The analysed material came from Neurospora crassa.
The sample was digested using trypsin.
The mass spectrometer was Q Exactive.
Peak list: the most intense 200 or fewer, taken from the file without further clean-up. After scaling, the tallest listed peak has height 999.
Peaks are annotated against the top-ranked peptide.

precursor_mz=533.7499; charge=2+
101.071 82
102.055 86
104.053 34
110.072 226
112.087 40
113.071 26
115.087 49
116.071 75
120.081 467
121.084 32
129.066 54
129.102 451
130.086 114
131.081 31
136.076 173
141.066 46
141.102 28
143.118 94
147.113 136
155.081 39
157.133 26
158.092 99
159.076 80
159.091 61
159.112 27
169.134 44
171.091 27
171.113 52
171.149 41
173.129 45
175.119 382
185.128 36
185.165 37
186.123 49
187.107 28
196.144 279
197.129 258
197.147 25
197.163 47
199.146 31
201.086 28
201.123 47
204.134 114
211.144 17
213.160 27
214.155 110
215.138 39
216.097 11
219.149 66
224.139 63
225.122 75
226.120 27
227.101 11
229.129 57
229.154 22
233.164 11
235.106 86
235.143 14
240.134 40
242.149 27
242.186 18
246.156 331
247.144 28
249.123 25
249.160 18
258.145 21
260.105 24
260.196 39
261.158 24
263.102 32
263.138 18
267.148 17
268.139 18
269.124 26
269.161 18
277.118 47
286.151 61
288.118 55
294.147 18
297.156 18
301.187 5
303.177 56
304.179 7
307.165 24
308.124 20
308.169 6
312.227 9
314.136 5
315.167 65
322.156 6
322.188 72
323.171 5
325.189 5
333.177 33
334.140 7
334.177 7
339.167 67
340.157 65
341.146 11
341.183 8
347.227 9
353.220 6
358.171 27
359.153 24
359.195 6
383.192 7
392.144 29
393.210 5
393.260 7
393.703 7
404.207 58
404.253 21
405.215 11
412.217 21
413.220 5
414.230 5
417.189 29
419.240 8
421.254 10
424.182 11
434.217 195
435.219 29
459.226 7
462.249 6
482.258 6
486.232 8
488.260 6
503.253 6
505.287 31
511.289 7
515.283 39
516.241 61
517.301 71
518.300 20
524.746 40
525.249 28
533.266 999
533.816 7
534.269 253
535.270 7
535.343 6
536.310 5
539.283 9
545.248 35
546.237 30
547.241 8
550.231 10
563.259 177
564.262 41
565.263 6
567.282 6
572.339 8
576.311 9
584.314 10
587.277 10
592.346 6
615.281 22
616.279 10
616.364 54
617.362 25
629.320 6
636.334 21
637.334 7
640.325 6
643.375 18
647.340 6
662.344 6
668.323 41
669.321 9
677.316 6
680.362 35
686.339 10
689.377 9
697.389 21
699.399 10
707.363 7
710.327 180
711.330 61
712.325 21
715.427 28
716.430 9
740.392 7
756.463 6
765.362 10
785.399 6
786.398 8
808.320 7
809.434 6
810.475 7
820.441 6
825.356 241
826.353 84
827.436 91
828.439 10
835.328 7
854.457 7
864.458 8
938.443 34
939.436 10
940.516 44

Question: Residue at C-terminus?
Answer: Arginine (R)

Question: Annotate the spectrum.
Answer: {"101.07": "a1", "102.06": "imm E", "104.05": "imm M", "112.09": "imm R-NH3", "120.08": "imm F", "121.08": "imm F 13C", "158.09": "y1-NH3", "175.12": "y1", "214.16": "a2", "224.14": "b2-H2O", "225.12": "b2-NH3", "242.15": "b2", "286.15": "y2-NH3", "303.18": "y2", "304.18": "y2 13C", "339.17": "b3-H2O", "392.14": "int DFE", "417.19": "y3-NH3", "434.22": "y3", "435.22": "y3 13C", "486.23": "b4-H2O", "524.75": "prec-H2O^2", "525.25": "prec-H2O^2 13C", "545.25": "y4-H2O", "546.24": "y4-NH3", "547.24": "y4-NH3 13C", "563.26": "y4", "564.26": "y4 13C", "565.26": "y4 13C2", "615.28": "b5-H2O", "616.28": "b5-H2O 13C", "710.33": "y5", "711.33": "y5 13C", "808.32": "y6-NH3", "825.36": "y6", "826.35": "y6 13C", "938.44": "y7"}

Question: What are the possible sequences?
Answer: QLDFEMQR (0.99)

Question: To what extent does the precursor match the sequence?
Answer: Calculation gives m/z 533.7529, hence an error of -5.7 ppm.

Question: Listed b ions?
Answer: b2.